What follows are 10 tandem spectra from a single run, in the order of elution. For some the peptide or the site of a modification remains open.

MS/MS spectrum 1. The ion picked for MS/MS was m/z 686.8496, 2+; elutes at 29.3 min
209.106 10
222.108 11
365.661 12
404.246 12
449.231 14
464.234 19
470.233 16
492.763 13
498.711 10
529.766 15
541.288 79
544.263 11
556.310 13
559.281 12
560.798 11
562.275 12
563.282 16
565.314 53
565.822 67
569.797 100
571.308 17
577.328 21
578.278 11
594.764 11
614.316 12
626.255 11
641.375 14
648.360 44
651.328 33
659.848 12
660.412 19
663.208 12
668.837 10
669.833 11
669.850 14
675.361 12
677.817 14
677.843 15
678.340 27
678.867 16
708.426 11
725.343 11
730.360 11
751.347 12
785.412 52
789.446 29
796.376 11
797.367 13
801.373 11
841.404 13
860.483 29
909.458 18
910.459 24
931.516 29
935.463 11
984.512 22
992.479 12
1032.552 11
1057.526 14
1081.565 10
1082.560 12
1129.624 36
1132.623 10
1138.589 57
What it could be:
* AYGPAQHAISTEK, 0.99
Protein match: 14 kDa phosphohistidine phosphatase (PHPT1, Q9NRX4); Order not fixed by the main ion series: A5-Q6, S10-K13
Ion assignments:
209.106 10 int(HA)
222.108 11 none
365.661 12 none
404.246 12 none
449.231 14 none
464.234 19 y4
470.233 16 none
492.763 13 y9++
498.711 10 none
529.766 15 none
541.288 79 y10++
544.263 11 none
556.310 13 none
559.281 12 none
560.798 11 y11-H2O++
562.275 12 none
563.282 16 none
565.314 53 none
565.822 67 none
569.797 100 y11++
571.308 17 none
577.328 21 y5
578.278 11 none
594.764 11 none
614.316 12 none
626.255 11 none
641.375 14 none
648.360 44 y6
651.328 33 y12++
659.848 12 none
660.412 19 none
663.208 12 none
668.837 10 none
669.833 11 none
669.850 14 none
675.361 12 none
677.817 14 none
677.843 15 parent-H2O++
678.340 27 parent-NH3++
678.867 16 none
708.426 11 none
725.343 11 b7
730.360 11 none
751.347 12 none
785.412 52 y7
789.446 29 none
796.376 11 b8
797.367 13 none
801.373 11 none
841.404 13 none
860.483 29 none
909.458 18 b9
910.459 24 none
931.516 29 none
935.463 11 none
984.512 22 y9
992.479 12 none
1032.552 11 none
1057.526 14 none
1081.565 10 y10
1082.560 12 y10 isotope
1129.624 36 none
1132.623 10 none
1138.589 57 y11

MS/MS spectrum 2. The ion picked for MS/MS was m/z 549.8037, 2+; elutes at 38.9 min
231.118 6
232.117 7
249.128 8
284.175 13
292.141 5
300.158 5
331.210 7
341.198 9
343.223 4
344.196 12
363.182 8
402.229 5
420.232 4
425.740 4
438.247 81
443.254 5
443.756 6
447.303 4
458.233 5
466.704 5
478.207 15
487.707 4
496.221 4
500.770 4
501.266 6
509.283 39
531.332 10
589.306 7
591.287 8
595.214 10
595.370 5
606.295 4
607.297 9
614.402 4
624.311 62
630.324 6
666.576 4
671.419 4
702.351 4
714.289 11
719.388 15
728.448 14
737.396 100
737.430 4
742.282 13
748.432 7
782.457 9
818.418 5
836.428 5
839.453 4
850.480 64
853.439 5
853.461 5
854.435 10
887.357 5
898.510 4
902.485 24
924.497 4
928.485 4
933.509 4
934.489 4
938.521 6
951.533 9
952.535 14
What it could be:
* FTILDAPGHK, 0.99
Order not fixed by the main ion series: H9-K10
Ion assignments:
231.118 6 none
232.117 7 none
249.128 8 b2
284.175 13 y2
292.141 5 int(PGH)
300.158 5 int(LDA)
331.210 7 none
341.198 9 y3
343.223 4 none
344.196 12 b3-H2O
363.182 8 none
402.229 5 none
420.232 4 none
425.740 4 y8++
438.247 81 y4
443.254 5 int(TILD)
443.756 6 none
447.303 4 none
458.233 5 none
466.704 5 none
478.207 15 none
487.707 4 none
496.221 4 none
500.770 4 none
501.266 6 none
509.283 39 y5
531.332 10 none
589.306 7 none
591.287 8 none
595.214 10 none
595.370 5 none
606.295 4 y6-H2O
607.297 9 none
614.402 4 none
624.311 62 y6
630.324 6 none
666.576 4 none
671.419 4 none
702.351 4 none
714.289 11 none
719.388 15 y7-H2O
728.448 14 none
737.396 100 y7
737.430 4 none
742.282 13 none
748.432 7 none
782.457 9 none
818.418 5 none
836.428 5 none
839.453 4 none
850.480 64 y8
853.439 5 none
853.461 5 none
854.435 10 none
887.357 5 none
898.510 4 none
902.485 24 none
924.497 4 none
928.485 4 none
933.509 4 y9-H2O
934.489 4 b9-H2O
938.521 6 none
951.533 9 y9
952.535 14 none

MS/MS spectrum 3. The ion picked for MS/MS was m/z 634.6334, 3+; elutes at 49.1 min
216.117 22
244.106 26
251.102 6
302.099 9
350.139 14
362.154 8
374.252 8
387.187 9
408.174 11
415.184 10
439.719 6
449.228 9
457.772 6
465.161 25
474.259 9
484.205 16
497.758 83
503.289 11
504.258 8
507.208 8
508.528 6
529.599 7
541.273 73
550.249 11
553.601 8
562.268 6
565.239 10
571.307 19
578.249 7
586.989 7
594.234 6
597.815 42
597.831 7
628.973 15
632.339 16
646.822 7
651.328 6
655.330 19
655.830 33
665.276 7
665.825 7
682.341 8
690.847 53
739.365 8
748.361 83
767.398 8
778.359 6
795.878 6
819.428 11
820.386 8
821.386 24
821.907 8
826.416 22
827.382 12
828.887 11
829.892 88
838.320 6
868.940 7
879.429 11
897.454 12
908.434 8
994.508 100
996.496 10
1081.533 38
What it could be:
* GWYDADLSPAGHEEAKR, 0.99
Protein match: Phosphoglycerate mutase 1 (PGAM1, P18669); Order not fixed by the main ion series: G1-W2, G11-H12, A15-R17
Ion assignments:
216.117 22 a2
244.106 26 b2
251.102 6 none
302.099 9 int(DAD)
350.139 14 none
362.154 8 none
374.252 8 y3
387.187 9 int(ADLS)
408.174 11 none
415.184 10 int(DADL)
439.719 6 none
449.228 9 y8++
457.772 6 none
465.161 25 int(YDAD)
474.259 9 none
484.205 16 none
497.758 83 y9++
503.289 11 y4
504.258 8 none
507.208 8 none
508.528 6 none
529.599 7 none
541.273 73 y10++
550.249 11 none
553.601 8 y15+++
562.268 6 none
565.239 10 none
571.307 19 none
578.249 7 none
586.989 7 none
594.234 6 none
597.815 42 y11++
597.831 7 none
628.973 15 none
632.339 16 y5
646.822 7 y12-NH3++
651.328 6 none
655.330 19 y12++
655.830 33 none
665.276 7 none
665.825 7 none
682.341 8 y13-NH3++
690.847 53 y13++
739.365 8 none
748.361 83 y14++
767.398 8 none
778.359 6 none
795.878 6 none
819.428 11 none
820.386 8 none
821.386 24 y15-NH3++
821.907 8 none
826.416 22 y7
827.382 12 none
828.887 11 none
829.892 88 y15++
838.320 6 none
868.940 7 none
879.429 11 none
897.454 12 y8
908.434 8 none
994.508 100 y9
996.496 10 none
1081.533 38 y10

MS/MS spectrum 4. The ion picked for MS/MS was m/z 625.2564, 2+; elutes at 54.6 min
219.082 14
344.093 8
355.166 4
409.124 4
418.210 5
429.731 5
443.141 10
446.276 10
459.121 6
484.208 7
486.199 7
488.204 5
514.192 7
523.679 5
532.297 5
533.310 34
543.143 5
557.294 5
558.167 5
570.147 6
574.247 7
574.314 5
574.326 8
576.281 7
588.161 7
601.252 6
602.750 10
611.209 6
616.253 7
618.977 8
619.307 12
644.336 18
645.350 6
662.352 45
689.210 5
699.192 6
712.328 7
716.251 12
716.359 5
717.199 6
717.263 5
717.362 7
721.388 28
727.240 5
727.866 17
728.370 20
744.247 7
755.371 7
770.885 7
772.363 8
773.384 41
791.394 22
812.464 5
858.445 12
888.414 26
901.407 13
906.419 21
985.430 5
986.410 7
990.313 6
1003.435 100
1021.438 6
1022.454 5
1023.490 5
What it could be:
* DMD[Dehydrated]DEESWIK, 0.75
* DMDD[Dehydrated]EESWIK, 0.10
* DMDDE[Dehydrated]ESWIK, 0.05
Positional isomers that this scan does not fully resolve.
Protein match: Spectrin alpha chain, non-erythrocytic 1 (SPTAN1, Q13813)
Ion assignments, taking the likeliest candidate:
219.082 14 a2
344.093 8 b3
355.166 4 none
409.124 4 none
418.210 5 none
429.731 5 none
443.141 10 none
446.276 10 y3
459.121 6 b4
484.208 7 none
486.199 7 none
488.204 5 none
514.192 7 none
523.679 5 none
532.297 5 none
533.310 34 y4
543.143 5 none
557.294 5 none
558.167 5 none
570.147 6 b5-H2O
574.247 7 none
574.314 5 none
574.326 8 none
576.281 7 none
588.161 7 b5
601.252 6 none
602.750 10 none
611.209 6 none
616.253 7 parent-H2O++
618.977 8 none
619.307 12 none
644.336 18 y5-H2O
645.350 6 none
662.352 45 y5
689.210 5 a6
699.192 6 b6-H2O
712.328 7 none
716.251 12 none
716.359 5 none
717.199 6 b6
717.263 5 none
717.362 7 none
721.388 28 none
727.240 5 none
727.866 17 none
728.370 20 none
744.247 7 none
755.371 7 none
770.885 7 none
772.363 8 none
773.384 41 y6-H2O
791.394 22 y6
812.464 5 none
858.445 12 none
888.414 26 y7-H2O
901.407 13 none
906.419 21 y7
985.430 5 y8-H2O
986.410 7 y8-NH3
990.313 6 b8
1003.435 100 y8
1021.438 6 none
1022.454 5 none
1023.490 5 none

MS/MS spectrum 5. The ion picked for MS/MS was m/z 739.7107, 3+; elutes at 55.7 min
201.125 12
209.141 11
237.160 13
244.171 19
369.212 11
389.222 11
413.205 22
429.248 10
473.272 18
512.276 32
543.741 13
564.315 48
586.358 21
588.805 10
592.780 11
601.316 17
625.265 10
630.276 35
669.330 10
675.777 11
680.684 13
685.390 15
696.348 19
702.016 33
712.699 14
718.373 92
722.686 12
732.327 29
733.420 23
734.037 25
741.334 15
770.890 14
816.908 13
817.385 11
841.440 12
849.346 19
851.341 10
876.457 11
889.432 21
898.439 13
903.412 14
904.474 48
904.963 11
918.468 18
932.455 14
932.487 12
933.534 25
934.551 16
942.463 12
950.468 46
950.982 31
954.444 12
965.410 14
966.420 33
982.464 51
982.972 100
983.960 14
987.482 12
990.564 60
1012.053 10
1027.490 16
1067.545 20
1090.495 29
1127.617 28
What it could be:
* [Formyl]-LKGEM[Oxidation]MDLQHGSLFLQTPK, 0.20
* [Formyl]-LKGEMM[Oxidation]DLQHGSLFLQTPK, 0.15
* anything else, 0.65
Positional isomers that this scan does not fully resolve.
Ion assignments, taking the likeliest candidate:
201.125 12 none
209.141 11 none
237.160 13 none
244.171 19 none
369.212 11 none
389.222 11 int(FLQ)
413.205 22 none
429.248 10 none
473.272 18 y4
512.276 32 none
543.741 13 none
564.315 48 y10++
586.358 21 y5
588.805 10 none
592.780 11 none
601.316 17 none
625.265 10 none
630.276 35 none
669.330 10 none
675.777 11 none
680.684 13 none
685.390 15 none
696.348 19 none
702.016 33 none
712.699 14 none
718.373 92 parent-CH4SO+++
722.686 12 none
732.327 29 none
733.420 23 y6
734.037 25 parent-NH3+++
741.334 15 none
770.890 14 none
816.908 13 none
817.385 11 none
841.440 12 none
849.346 19 b7
851.341 10 none
876.457 11 none
889.432 21 none
898.439 13 b8-CH4SO
903.412 14 none
904.474 48 none
904.963 11 none
918.468 18 none
932.455 14 none
932.487 12 none
933.534 25 y8
934.551 16 none
942.463 12 none
950.468 46 none
950.982 31 none
954.444 12 none
965.410 14 none
966.420 33 none
982.464 51 none
982.972 100 none
983.960 14 none
987.482 12 b17++
990.564 60 y9
1012.053 10 none
1027.490 16 b18-NH3++
1067.545 20 none
1090.495 29 b9
1127.617 28 y10

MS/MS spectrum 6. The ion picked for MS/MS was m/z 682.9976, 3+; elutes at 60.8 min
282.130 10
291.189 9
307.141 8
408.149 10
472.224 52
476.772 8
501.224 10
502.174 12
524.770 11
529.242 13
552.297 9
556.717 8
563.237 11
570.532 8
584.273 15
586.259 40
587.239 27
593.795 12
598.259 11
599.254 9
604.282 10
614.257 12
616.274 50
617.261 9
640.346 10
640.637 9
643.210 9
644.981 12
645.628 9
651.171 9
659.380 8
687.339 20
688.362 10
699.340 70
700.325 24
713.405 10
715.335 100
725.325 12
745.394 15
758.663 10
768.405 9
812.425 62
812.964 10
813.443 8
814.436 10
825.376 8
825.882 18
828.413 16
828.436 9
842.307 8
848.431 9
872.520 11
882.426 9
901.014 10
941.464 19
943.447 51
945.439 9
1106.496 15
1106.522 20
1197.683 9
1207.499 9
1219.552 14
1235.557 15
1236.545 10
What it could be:
* RAEDGSVIDYELID[Dehydrated]QDAR, 0.45
* RAEDGSVIDYELIDQD[Dehydrated]AR, 0.45
* anything else, 0.10
Positional isomers that this scan does not fully resolve.
Protein match: Annexin A2 (ANXA2, P07355)
Ion assignments, taking the likeliest candidate:
282.130 10 none
291.189 9 none
307.141 8 none
408.149 10 none
472.224 52 b4
476.772 8 none
501.224 10 none
502.174 12 none
524.770 11 none
529.242 13 b5
552.297 9 none
556.717 8 none
563.237 11 none
570.532 8 none
584.273 15 none
586.259 40 y5
587.239 27 none
593.795 12 none
598.259 11 b6-H2O
599.254 9 none
604.282 10 none
614.257 12 none
616.274 50 b6
617.261 9 none
640.346 10 none
640.637 9 none
643.210 9 none
644.981 12 none
645.628 9 none
651.171 9 none
659.380 8 none
687.339 20 a7
688.362 10 none
699.340 70 y6
700.325 24 none
713.405 10 none
715.335 100 b7
725.325 12 none
745.394 15 none
758.663 10 none
768.405 9 none
812.425 62 y7
812.964 10 none
813.443 8 none
814.436 10 none
825.376 8 none
825.882 18 none
828.413 16 b8
828.436 9 none
842.307 8 none
848.431 9 none
872.520 11 none
882.426 9 none
901.014 10 none
941.464 19 y8
943.447 51 b9
945.439 9 none
1106.496 15 none
1106.522 20 b10
1197.683 9 none
1207.499 9 none
1219.552 14 y10
1235.557 15 b11
1236.545 10 none

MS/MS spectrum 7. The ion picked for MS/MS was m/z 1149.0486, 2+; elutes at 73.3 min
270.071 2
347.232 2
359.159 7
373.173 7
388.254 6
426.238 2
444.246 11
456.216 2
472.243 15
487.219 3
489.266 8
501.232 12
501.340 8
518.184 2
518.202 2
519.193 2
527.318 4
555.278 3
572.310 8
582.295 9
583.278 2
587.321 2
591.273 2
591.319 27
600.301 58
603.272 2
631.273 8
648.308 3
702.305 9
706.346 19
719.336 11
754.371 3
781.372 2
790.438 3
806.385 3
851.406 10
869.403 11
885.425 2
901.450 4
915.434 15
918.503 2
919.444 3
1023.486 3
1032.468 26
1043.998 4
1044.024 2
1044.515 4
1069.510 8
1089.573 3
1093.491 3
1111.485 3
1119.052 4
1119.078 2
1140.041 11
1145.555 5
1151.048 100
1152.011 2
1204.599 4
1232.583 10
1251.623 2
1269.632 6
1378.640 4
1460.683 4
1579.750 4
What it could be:
* QGEYGLASIC[Propionamide]N[Deamidated]GGGGASAMLIQK, 0.90
Protein match: Acetyl-CoA acetyltransferase, mitochondrial (ACAT1, P24752); Order not fixed by the main ion series: Q1-L6, S8-I9, G15-A16, S17-M19, I21-K23
Ion assignments:
270.071 2 none
347.232 2 none
359.159 7 none
373.173 7 none
388.254 6 y3
426.238 2 none
444.246 11 none
456.216 2 none
472.243 15 none
487.219 3 none
489.266 8 none
501.232 12 none
501.340 8 y4
518.184 2 b5-NH3
518.202 2 none
519.193 2 none
527.318 4 none
555.278 3 none
572.310 8 none
582.295 9 none
583.278 2 none
587.321 2 none
591.273 2 none
591.319 27 none
600.301 58 none
603.272 2 none
631.273 8 b6-NH3
648.308 3 b6
702.305 9 b7-NH3
706.346 19 none
719.336 11 b7
754.371 3 none
781.372 2 y16-NH3++
790.438 3 y7
806.385 3 none
851.406 10 none
869.403 11 none
885.425 2 none
901.450 4 b9-H2O
915.434 15 none
918.503 2 y9
919.444 3 b9
1023.486 3 none
1032.468 26 none
1043.998 4 none
1044.024 2 none
1044.515 4 none
1069.510 8 none
1089.573 3 y12
1093.491 3 b10
1111.485 3 none
1119.052 4 none
1119.078 2 none
1140.041 11 parent-H2O++
1145.555 5 none
1151.048 100 none
1152.011 2 none
1204.599 4 y13
1232.583 10 none
1251.623 2 none
1269.632 6 none
1378.640 4 y14
1460.683 4 none
1579.750 4 none

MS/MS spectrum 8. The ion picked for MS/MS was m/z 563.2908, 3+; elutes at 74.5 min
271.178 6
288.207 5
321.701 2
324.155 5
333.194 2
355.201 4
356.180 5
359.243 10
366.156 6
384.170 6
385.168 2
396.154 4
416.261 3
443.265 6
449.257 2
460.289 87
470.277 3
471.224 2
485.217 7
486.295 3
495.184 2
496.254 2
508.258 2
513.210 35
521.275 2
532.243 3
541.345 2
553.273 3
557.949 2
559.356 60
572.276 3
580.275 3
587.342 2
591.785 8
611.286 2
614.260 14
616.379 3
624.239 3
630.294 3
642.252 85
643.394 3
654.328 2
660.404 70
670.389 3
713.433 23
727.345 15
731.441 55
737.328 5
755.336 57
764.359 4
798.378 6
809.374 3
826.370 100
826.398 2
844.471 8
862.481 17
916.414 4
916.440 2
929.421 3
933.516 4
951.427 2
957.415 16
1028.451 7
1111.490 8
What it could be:
* YTPEEIAMATVTALR with a sodium ion in place of a proton (+21.982 Da); the site is not settled, 0.90
Protein match: Fructose-bisphosphate aldolase C (ALDOC, P09972)
Ion assignments:
271.178 6 y2-NH3
288.207 5 y2
321.701 2 y6-H2O++
324.155 5 none
333.194 2 none
355.201 4 none
356.180 5 none
359.243 10 y3
366.156 6 none
384.170 6 none
385.168 2 none
396.154 4 none
416.261 3 none
443.265 6 y4-NH3
449.257 2 none
460.289 87 y4
470.277 3 none
471.224 2 none
485.217 7 none
486.295 3 none
495.184 2 b4-H2O
496.254 2 none
508.258 2 none
513.210 35 none
521.275 2 none
532.243 3 none
541.345 2 y5-H2O
553.273 3 none
557.949 2 none
559.356 60 y5
572.276 3 none
580.275 3 none
587.342 2 none
591.785 8 none
611.286 2 none
614.260 14 none
616.379 3 none
624.239 3 b5-H2O
630.294 3 none
642.252 85 b5
643.394 3 none
654.328 2 none
660.404 70 y6
670.389 3 none
713.433 23 y7-H2O
727.345 15 none
731.441 55 y7
737.328 5 b6-H2O
755.336 57 b6
764.359 4 none
798.378 6 none
809.374 3 none
826.370 100 b7
826.398 2 none
844.471 8 y8-H2O
862.481 17 y8
916.414 4 none
916.440 2 none
929.421 3 none
933.516 4 y9
951.427 2 none
957.415 16 b8
1028.451 7 b9
1111.490 8 b10-H2O

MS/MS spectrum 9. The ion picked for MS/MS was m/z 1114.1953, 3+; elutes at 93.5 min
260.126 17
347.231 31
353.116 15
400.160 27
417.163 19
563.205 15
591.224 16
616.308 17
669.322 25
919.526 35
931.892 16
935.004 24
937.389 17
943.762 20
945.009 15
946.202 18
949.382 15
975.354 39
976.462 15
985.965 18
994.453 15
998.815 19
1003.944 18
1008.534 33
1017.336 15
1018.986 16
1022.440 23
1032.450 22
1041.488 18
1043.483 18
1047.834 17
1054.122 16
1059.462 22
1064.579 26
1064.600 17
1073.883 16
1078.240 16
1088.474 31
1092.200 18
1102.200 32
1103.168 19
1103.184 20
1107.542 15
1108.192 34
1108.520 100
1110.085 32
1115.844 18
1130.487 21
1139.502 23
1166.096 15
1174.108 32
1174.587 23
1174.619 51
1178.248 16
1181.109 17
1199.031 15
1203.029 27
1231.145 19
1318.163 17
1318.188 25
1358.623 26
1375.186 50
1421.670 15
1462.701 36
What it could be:
* EAESC[Propionamide]DC[Propionamide]LQGFQLTHSLGGGTGSGMGTLLISK picked at isotope +1, 0.25
* EAESC[Propionamide]DC[Propionamide]LQ[Deamidated]GFQLTHSLGGGTGSGMGTLLISK, 0.10
* anything else, 0.65
Ion assignments, taking the likeliest candidate:
260.126 17 none
347.231 31 y3
353.116 15 none
400.160 27 none
417.163 19 b4
563.205 15 none
591.224 16 none
616.308 17 none
669.322 25 none
919.526 35 y9
931.892 16 none
935.004 24 y20-H2O++
937.389 17 b16-H2O++
943.762 20 none
945.009 15 none
946.202 18 none
949.382 15 none
975.354 39 b8-H2O
976.462 15 none
985.965 18 none
994.453 15 none
998.815 19 none
1003.944 18 none
1008.534 33 none
1017.336 15 none
1018.986 16 none
1022.440 23 b18-H2O++
1032.450 22 none
1041.488 18 none
1043.483 18 none
1047.834 17 none
1054.122 16 none
1059.462 22 none
1064.579 26 none
1064.600 17 none
1073.883 16 none
1078.240 16 none
1088.474 31 b20++
1092.200 18 none
1102.200 32 none
1103.168 19 none
1103.184 20 none
1107.542 15 none
1108.192 34 parent-NH3+++
1108.520 100 parent-NH3+++ isotope
1110.085 32 y23++
1115.844 18 none
1130.487 21 b21-NH3++
1139.502 23 none
1166.096 15 none
1174.108 32 y24++
1174.587 23 none
1174.619 51 y24++ isotope
1178.248 16 none
1181.109 17 none
1199.031 15 none
1203.029 27 none
1231.145 19 none
1318.163 17 none
1318.188 25 none
1358.623 26 none
1375.186 50 y27++
1421.670 15 none
1462.701 36 none

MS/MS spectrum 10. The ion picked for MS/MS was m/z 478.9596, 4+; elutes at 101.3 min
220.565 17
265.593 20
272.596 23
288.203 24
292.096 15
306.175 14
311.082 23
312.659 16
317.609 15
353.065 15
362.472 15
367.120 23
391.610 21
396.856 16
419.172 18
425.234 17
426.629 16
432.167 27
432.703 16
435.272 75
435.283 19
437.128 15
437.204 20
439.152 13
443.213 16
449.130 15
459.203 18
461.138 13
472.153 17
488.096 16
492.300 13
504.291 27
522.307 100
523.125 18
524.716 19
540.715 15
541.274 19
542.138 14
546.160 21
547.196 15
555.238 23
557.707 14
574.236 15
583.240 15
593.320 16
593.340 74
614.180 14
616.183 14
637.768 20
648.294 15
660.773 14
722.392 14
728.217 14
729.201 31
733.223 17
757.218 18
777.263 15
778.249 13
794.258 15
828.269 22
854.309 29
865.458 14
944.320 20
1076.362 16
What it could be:
* FGVEQDVDMVFASFIR with an iron(III) ion in place of three protons (+52.911 Da); the site is not settled, 0.40
* anything else, 0.60
Ion assignments:
220.565 17 none
265.593 20 none
272.596 23 none
288.203 24 y2
292.096 15 none
306.175 14 none
311.082 23 none
312.659 16 none
317.609 15 none
353.065 15 none
362.472 15 none
367.120 23 none
391.610 21 none
396.856 16 none
419.172 18 none
425.234 17 none
426.629 16 none
432.167 27 none
432.703 16 none
435.272 75 y3
435.283 19 none
437.128 15 none
437.204 20 none
439.152 13 none
443.213 16 none
449.130 15 none
459.203 18 none
461.138 13 none
472.153 17 none
488.096 16 none
492.300 13 none
504.291 27 y4-H2O
522.307 100 y4
523.125 18 none
524.716 19 none
540.715 15 none
541.274 19 none
542.138 14 none
546.160 21 none
547.196 15 none
555.238 23 none
557.707 14 none
574.236 15 none
583.240 15 none
593.320 16 none
593.340 74 y5
614.180 14 b5
616.183 14 none
637.768 20 none
648.294 15 none
660.773 14 none
722.392 14 y6-H2O
728.217 14 none
729.201 31 b6
733.223 17 none
757.218 18 none
777.263 15 none
778.249 13 none
794.258 15 none
828.269 22 b7
854.309 29 none
865.458 14 none
944.320 20 none
1076.362 16 none

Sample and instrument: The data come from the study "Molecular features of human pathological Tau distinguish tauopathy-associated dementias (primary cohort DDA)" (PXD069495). The material is from Homo sapiens. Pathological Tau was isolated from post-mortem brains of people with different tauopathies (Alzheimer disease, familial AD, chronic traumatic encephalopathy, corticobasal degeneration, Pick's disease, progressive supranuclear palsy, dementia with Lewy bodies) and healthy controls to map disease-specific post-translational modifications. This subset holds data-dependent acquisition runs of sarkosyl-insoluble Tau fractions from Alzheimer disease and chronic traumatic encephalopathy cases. Sample details: material: cerebral cortex; clinical group: Alzheimer disease; extract: sarkosyl-insoluble fraction. Enzyme: trypsin. The peptides were measured on timsTOF Pro.